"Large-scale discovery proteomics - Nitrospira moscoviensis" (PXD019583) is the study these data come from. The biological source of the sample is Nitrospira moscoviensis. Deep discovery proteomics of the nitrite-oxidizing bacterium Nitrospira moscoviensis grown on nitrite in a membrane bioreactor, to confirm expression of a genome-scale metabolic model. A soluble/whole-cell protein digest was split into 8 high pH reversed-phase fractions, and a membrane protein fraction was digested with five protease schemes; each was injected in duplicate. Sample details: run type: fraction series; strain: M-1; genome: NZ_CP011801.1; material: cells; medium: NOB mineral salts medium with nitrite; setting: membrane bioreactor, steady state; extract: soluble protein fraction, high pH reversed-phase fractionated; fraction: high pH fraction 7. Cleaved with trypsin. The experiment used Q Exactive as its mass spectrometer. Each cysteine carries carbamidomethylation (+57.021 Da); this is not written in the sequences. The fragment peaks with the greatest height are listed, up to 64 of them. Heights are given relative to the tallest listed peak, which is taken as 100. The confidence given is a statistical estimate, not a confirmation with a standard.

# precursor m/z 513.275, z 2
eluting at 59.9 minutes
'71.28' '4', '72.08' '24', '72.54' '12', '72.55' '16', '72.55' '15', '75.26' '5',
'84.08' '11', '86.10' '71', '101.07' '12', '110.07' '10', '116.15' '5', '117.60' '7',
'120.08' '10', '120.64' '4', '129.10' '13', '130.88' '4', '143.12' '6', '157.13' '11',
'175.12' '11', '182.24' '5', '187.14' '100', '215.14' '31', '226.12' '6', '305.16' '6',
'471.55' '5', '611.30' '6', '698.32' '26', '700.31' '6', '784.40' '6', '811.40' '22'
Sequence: TLISASMFR
Chance of being right: 0.99
Lower-ranked matches: -
Chemical formula: C45H76N12O13S | Bonds covered: 4 of 8 | Protein match: Molybdopterin-synthase adenylyltransferase (moeB, A0A0K2GDY5) | Position in protein: 147-155 | Taxon: Nitrospira moscoviensis | Stretches of unproven order: T1-L2, A5-F8
Peak labels:
187.14 a(2)
86.10 imm. L/I
215.14 b(2)
698.32 y(6)
811.40 y(7)
175.12 y(1)
120.08 imm. F
611.30 y(5)
305.16 y(2)-NH3